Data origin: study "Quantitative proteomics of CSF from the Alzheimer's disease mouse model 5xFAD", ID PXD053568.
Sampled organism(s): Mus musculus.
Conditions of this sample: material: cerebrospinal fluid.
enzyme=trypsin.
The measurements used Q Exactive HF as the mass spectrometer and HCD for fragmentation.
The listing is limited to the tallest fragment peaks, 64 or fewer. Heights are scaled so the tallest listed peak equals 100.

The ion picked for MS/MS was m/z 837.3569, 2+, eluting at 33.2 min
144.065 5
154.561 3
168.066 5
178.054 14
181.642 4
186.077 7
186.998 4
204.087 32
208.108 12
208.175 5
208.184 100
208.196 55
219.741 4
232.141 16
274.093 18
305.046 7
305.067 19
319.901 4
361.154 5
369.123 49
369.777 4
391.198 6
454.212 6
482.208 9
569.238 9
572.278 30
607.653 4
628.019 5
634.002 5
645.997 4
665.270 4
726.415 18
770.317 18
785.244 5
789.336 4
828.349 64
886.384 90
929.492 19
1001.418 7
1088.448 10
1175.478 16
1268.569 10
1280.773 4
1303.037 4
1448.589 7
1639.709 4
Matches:
* QPC[Carbamidomethyl]LSSDPGC[Carbamidomethyl]PQDGR, 99%
Elemental formula: C65H104N22O26S2
Explained intensity: 47%
Bond coverage: 8 of 14
Source protein: Biotinidase (Btd, Q8CIF4)
Position in protein: 154-168
Protein's organism: Mus musculus
What each peak is:
* 232.14 = y(2)
* 572.28 = y(5)
* 789.34 = y(7)
* 886.38 = y(8)
* 1001.42 = y(9)
* 1088.45 = y(10)
* 1175.48 = y(11)
* 1448.59 = y(13)
* 208.11 = b(2)-H2O
* 369.12 = b(3)-NH3
* 482.21 = b(4)-NH3
* 569.24 = b(5)-NH3
* 770.32 = b(7)-H2O
* 828.35 = parent-H2O(2+)
* 361.15 = internal C[Carbamidomethyl]LS